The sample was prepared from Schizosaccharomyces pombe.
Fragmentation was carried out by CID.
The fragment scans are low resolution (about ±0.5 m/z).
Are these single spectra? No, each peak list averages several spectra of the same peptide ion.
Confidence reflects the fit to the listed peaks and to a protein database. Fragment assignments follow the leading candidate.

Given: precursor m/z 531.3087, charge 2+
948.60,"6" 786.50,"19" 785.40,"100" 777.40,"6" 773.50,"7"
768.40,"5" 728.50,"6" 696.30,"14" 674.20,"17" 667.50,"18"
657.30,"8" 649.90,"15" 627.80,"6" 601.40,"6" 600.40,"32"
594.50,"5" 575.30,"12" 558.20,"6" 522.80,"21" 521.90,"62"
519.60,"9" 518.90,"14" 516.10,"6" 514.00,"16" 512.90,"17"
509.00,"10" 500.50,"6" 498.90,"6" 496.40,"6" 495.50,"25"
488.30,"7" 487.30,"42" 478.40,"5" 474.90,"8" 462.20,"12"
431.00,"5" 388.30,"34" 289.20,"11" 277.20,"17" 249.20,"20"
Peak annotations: 289.20: y2 | 388.30: y3 | 487.30: y4 | 600.40: y5 | 728.50: y6 | 785.40: y7 | 948.60: y8 | 474.90: y8 2+ | 277.20: b2 | 462.20: b4 | 575.30: b5 | 773.50: b7 | 768.40: y7-NH3 | 558.20: b5-NH3 | 657.30: b6-NH3 | 249.20: a2 | 521.90: prec-H2O 2+ | 488.30: y4 13C | 601.40: y5 13C | 786.50: y7 13C
Likeliest peptide: IYGQLVVNR, very high
Modifications: none
Chemical formula: C48H80N14O13
Calculated mass: 1060.6029 Da
Taxon: Schizosaccharomyces pombe
Stretches of unproven order: N8-R9